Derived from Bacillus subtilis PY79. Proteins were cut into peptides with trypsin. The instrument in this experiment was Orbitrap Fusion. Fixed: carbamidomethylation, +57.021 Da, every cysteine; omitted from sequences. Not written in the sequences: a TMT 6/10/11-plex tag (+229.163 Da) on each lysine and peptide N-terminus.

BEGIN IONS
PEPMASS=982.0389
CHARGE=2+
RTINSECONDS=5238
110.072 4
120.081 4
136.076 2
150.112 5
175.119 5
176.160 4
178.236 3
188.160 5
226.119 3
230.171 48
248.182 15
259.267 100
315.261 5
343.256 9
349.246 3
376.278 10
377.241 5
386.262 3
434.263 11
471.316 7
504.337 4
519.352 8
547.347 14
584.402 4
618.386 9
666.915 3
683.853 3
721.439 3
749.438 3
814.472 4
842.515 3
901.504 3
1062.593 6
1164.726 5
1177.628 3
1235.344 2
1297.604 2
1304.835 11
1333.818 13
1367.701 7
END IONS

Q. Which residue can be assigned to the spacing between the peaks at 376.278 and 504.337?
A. It works out to 128.059, which fits glutamine (Q) (residue mass 128.059).

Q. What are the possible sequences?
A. FGLAPADTFFYQK (confidence 99%)

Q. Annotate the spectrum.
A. cleaved tag = 230.17, b_3 = 547.35, b_2 = 434.26, y_1 = 376.28, b_4 = 618.39, a_3 = 519.35, y_6 = 1062.59, b_1 = 377.24, immonium F = 120.08, y_2 = 504.34, y_4 = 814.47, b_7 = 901.50, a_1 = 349.25, immonium Y = 136.08

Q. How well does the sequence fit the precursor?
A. m/z calculated: 982.0401. Resulting error: -1.2 ppm.

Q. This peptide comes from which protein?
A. protein-glutamate O-methyltransferase (cheR, A3F3H3), residues 243 to 255.

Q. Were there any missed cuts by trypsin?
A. No missed cleavages.

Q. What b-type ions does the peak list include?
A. b1, b2, b3, b4 and b7.